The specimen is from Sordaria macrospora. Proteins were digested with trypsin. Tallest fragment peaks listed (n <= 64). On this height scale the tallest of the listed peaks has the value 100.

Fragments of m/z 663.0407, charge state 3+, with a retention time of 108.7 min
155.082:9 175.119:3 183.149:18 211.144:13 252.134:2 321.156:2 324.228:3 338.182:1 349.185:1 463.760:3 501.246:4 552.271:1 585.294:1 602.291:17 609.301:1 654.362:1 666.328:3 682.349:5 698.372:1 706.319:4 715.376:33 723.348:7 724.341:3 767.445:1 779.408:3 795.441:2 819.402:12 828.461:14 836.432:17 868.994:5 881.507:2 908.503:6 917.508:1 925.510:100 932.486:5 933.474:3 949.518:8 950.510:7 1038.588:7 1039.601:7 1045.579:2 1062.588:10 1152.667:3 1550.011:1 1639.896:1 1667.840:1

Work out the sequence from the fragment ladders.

Precursor m/z = 663.0407, charge = 3+, neutral mass = 1986.100 Da.

y series, C-terminal end first, starting from the mass of water plus a proton (19.018):
y1 175.119: +156.101 = R
y2 338.182: +163.063 = Y
y3 501.246: +163.064 = Y
y4 602.291: +101.045 = T
y5 715.376: +113.085 = L/I
y6 828.461: +113.085 = L/I
y7 925.510: +97.049 = P
y8 1038.588: +113.078 = L/I
Between the last y ion and the whole peptide (MH+): 948.52 = a gap, left open

From the N-terminus, the b series, with one proton (1.007) as its origin:
b2 155.082: +154.075 = a gap that may be G + P (this step gives no order)
b3 252.134: +97.052 = P
b4 349.185: +97.051 = P
b6 609.301: +260.116 = a gap that may be L/I + M(+15.99), or P + Y (this step gives no order)
b7 723.348: +114.047 = N
b8 836.432: +113.084 = L/I
b9 949.518: +113.086 = L/I
b10 1062.588: +113.070 = L/I

These steps get as far as [154.075]PP[260.116]NLLLPLLTYYR, leaving the gaps open. I and L are not distinguished.

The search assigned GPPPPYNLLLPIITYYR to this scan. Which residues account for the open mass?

The gap of 154.075 is GP, calculated 154.074.
The gap of 260.116 is PY, calculated 260.116.
The peptide's calculated mass is 1986.098 Da.

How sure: 99%
Peaks accounted for: 175.119 [y1 +R], 338.182 [y2 +Y], 501.246 [y3 +Y], 602.291 [y4 +T], 715.376 [y5 +I], 828.461 [y6 +I], 925.510 [y7 +P], 1038.588 [y8 +L], 155.082 [b2 +GP], 252.134 [b3 +P], 349.185 [b4 +P], 609.301 [b6 +PY], 723.348 [b7 +N], 836.432 [b8 +L], 949.518 [b9 +L], 1062.588 [b10 +L], 321.156 [y2-NH3], 706.319 [b7-NH3], 819.402 [b8-NH3], 932.486 [b9-NH3], 1045.579 [b10-NH3], 183.149 [LP-CO internal], 211.144 [LP internal], 324.228 [LLP internal], 666.328 [PPPPYN internal]